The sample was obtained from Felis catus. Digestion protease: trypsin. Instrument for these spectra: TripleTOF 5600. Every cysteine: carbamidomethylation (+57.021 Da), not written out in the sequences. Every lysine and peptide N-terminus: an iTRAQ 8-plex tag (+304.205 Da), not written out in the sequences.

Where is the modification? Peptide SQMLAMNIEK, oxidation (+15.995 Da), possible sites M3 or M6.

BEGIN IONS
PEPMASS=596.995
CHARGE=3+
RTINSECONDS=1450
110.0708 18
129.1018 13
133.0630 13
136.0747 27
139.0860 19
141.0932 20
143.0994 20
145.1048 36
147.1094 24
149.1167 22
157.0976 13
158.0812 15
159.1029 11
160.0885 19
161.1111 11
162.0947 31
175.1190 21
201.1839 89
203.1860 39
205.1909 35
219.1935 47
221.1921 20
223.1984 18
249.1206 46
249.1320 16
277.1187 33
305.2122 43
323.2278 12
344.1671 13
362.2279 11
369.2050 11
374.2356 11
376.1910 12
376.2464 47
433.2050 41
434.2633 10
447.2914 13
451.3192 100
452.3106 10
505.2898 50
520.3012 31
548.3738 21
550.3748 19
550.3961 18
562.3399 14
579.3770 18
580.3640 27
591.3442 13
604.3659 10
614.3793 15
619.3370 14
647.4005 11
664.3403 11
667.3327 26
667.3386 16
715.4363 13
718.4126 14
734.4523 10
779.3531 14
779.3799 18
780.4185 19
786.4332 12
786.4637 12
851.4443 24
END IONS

Position of the modification: M3. Written out: SQM[Oxidation]LAMNIEK. Compatible with y6++ at 505.2898, b4 at 780.4185 and b5 at 851.4443: M3. Not compatible: M6.

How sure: high
Ion assignments:
  451.3192 y1
  580.3640 y2
  505.2898 y6++
  520.3012 b2
  667.3386 b3
  780.4185 b4
  851.4443 b5
  562.3399 y2-H2O
  305.2122 intact tag